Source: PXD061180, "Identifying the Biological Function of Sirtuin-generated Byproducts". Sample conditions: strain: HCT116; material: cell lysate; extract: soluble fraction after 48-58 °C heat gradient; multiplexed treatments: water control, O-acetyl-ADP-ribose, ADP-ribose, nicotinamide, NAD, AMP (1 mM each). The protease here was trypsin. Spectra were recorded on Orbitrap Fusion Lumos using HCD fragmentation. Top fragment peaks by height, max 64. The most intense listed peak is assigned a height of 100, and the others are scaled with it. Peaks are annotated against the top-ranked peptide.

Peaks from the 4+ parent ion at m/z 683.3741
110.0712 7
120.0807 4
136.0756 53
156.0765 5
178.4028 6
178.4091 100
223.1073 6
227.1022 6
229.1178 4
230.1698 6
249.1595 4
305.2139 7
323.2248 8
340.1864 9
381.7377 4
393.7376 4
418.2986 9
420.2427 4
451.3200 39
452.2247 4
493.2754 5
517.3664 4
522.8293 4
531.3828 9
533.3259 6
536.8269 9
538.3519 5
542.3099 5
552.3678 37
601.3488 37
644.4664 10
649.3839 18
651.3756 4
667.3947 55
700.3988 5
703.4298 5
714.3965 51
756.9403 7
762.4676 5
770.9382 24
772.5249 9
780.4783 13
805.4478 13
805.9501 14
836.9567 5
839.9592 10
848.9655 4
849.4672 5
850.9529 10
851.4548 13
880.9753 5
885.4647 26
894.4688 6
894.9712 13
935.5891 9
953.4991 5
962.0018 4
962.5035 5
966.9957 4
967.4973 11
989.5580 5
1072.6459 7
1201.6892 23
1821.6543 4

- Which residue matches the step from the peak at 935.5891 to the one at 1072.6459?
  The spacing of 137.0568 matches histidine (H), whose residue mass is 137.0589.

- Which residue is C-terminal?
  Lysine (K).

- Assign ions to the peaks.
  y1 (451.3200), y2 (552.3678), y3 (667.3947), y4 (780.4783), b1 (418.2986), b2 (531.3828), b3 (644.4664), b4 (772.5249), b5 (935.5891), b6 (1072.6459), b6^2 (536.8269), b7 (1201.6892), b7^2 (601.3488), b9^2 (714.3965), b10^2 (770.9382), b11^2 (850.9529), b12^2 (894.4688), y3-H2O (649.3839), y4-H2O (762.4676), y4-H2O^2 (381.7377), b12-H2O^2 (885.4647), b13-H2O^2 (966.9957), internal EP (227.1022), internal LD (229.1178), internal PEL (340.1864), Imm-H (110.0712), Imm-Y (136.0756), intact tag (305.2139), b11^2 iso1 (851.4548), b12^2 iso1 (894.9712)

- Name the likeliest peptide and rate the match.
  [TMTpro]-LLIQYHEPELC[Carbamidomethyl]SYLDTK[TMTpro]
Confidence: confident, 99%

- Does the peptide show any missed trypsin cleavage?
  No missed cleavages.

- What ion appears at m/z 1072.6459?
  The ion b6 gives the peak at m/z 1072.6459; it corresponds to the first 6 residues (LLIQYH), charge 1+.